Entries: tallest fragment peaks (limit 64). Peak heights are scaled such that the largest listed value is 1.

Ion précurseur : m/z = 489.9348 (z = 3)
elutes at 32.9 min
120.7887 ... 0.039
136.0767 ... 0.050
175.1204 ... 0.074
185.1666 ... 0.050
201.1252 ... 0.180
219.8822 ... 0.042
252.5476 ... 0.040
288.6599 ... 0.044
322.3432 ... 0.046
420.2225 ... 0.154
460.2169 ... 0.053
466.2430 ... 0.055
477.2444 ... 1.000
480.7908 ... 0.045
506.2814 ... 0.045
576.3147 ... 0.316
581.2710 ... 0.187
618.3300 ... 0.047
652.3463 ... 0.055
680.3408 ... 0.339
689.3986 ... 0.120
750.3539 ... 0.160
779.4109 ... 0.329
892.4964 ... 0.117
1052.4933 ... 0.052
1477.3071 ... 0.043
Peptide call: SQIHDVVLVGGSTR (confidence 99%)
PTMs: none | Elemental formula: C62H106N20O21 | Monoisotopic mass: 1466.7841 Da | Mass error: -1.1 ppm | Share of listed intensity explained: 77% | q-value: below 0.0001 | Precursor neutral mass: 1466.783 Da
Interpreted peaks: y1 (175.1204), y6^2+ (288.6599), y4 (420.2225), y5-NH3 (460.2169), b4 (466.2430), y5 (477.2444), y6 (576.3147), b5 (581.2710), a6 (652.3463), b6 (680.3408), y7 (689.3986), b7 (779.4109), b8 (892.4964)

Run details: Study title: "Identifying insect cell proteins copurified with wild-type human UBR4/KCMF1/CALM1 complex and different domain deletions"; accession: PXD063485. Sample organism: Trichoplusia ni. Sample conditions: strain: High Five cells; material: purified recombinant human UBR4/KCMF1/CALM1 complex with copurified insect proteins; extract: HisTrap affinity and size-exclusion purification. Enzyme: trypsin. The instrument in this experiment was Orbitrap Exploris 480; ions were fragmented by HCD.